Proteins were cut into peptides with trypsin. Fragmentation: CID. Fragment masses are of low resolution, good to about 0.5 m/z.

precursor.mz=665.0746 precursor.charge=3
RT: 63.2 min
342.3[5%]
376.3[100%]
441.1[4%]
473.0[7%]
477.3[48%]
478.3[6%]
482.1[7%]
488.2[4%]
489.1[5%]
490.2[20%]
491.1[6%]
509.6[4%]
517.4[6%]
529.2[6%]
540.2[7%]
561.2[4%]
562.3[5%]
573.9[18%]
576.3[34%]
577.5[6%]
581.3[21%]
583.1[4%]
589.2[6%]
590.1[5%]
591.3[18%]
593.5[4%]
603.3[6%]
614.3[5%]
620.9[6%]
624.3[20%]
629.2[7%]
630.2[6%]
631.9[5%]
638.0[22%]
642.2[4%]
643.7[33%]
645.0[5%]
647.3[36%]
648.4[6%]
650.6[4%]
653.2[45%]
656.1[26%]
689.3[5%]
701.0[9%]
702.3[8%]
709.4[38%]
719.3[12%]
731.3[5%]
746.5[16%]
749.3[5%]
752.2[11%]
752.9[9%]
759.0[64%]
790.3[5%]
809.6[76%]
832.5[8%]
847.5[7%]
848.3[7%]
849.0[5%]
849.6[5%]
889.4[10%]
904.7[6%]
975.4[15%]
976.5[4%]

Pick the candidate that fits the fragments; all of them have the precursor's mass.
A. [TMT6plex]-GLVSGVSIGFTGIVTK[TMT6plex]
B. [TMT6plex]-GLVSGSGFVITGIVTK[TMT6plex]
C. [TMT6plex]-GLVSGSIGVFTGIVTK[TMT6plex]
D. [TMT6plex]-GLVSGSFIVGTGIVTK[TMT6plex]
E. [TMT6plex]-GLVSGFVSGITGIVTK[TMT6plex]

E, i.e. [TMT6plex]-GLVSGFVSGITGIVTK[TMT6plex].

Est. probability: 0.99
Ions assigned: 376.3 [y1] | 809.6 [b15++] | 759.0 [b14++] | 477.3 [y2] | 653.2 [b12++] | 709.4 [b13++] | 576.3 [y3] | 624.3 [b11++] | 573.9 [b10++] | 746.5 [y5] | 889.4 [b7] | 847.5 [y6] | 577.5 [y3 isotope] | 478.3 [y2 isotope] | 790.3 [b6]